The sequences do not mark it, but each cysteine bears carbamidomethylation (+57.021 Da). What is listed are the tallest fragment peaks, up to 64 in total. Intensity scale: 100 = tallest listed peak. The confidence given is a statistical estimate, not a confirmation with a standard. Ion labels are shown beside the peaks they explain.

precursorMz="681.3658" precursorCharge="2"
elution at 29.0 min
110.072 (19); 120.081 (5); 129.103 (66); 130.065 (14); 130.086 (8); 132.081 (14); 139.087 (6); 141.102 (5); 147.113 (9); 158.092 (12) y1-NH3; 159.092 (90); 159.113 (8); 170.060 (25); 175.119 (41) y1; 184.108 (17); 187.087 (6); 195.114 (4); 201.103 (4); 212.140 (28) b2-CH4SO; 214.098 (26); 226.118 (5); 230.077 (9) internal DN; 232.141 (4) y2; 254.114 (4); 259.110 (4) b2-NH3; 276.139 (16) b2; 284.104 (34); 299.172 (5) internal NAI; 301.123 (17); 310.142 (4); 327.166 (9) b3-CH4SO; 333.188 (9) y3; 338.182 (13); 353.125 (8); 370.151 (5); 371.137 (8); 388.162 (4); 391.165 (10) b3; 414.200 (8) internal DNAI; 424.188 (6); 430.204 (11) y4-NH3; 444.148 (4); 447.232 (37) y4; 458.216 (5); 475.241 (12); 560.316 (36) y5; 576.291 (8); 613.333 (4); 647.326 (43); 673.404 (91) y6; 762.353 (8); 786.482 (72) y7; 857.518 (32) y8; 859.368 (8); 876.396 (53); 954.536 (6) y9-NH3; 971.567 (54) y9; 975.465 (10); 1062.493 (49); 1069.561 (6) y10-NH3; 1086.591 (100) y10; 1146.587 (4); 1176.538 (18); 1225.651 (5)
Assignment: M(+15.99)KDNAILINTGR - very high
Molecular formula: C56H100N18O19S; Calculated mass: 1360.7133 Da; Source protein: D-lactate dehydrogenase (HMPREF9195_01426, A0AA87NM46); Order not shown by the fragments: M1-K2
Looks chimeric with: WNSVNDATHYR (2+, m/z 681.82): y2 338.182, b3 388.162, y3 475.241, y4 576.291, y5 647.326, y6 762.353, y7 876.396, y8 975.465, y9 1062.493, y10 1176.538

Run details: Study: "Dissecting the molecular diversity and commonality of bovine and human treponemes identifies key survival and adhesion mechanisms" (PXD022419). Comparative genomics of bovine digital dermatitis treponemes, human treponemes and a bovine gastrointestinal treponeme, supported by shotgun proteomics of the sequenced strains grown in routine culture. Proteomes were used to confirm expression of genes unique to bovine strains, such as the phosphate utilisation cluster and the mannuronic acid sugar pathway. Sample conditions: material: cell pellet. Cleaved with trypsin. Source instrument: Q Exactive.